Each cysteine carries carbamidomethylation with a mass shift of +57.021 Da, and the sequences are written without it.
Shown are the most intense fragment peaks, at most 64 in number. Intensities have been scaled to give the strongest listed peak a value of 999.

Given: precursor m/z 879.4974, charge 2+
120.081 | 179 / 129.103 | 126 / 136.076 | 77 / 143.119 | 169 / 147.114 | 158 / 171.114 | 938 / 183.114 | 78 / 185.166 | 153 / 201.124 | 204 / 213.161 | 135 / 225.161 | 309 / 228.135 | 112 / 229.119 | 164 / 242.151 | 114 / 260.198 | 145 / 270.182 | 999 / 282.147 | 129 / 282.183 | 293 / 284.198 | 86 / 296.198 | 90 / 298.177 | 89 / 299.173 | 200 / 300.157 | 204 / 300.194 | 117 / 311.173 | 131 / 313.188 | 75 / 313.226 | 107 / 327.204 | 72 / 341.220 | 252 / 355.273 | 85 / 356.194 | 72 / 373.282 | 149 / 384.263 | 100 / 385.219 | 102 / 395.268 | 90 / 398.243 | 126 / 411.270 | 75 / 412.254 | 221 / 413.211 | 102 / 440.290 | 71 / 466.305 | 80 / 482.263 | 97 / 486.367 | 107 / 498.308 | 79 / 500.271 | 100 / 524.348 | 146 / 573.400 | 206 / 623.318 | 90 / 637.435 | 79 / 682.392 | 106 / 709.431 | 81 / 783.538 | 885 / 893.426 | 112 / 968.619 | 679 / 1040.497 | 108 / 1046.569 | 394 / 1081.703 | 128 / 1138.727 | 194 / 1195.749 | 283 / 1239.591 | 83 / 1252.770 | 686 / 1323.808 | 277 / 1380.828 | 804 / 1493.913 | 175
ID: VSLVEALPNVLNTFNK
ID confidence: 0.90
Close rivals: nothing close
Modified residues: none | Chemical formula: C80H132N20O24 | Theoretical neutral mass: 1756.9723 Da | Error: +4.5 ppm | Matched intensity: 10% | Cleavages seen: 4 of 15 | Observed mass: 1756.980 Da
Labelled peaks:
1046.569 → y9
282.183 → b3-H2O
120.081 → imm F
147.114 → y1
129.103 → y1-H2O
300.194 → b3
623.318 → y5

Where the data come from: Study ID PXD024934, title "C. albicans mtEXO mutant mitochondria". The sample originates from Candida albicans. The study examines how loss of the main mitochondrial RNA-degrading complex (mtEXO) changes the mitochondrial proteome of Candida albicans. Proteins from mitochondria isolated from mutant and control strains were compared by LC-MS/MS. Conditions of this sample: material: isolated mitochondria; extract: FASP trypsin digest. Digest: trypsin. Measured on LTQ Orbitrap Elite (HCD).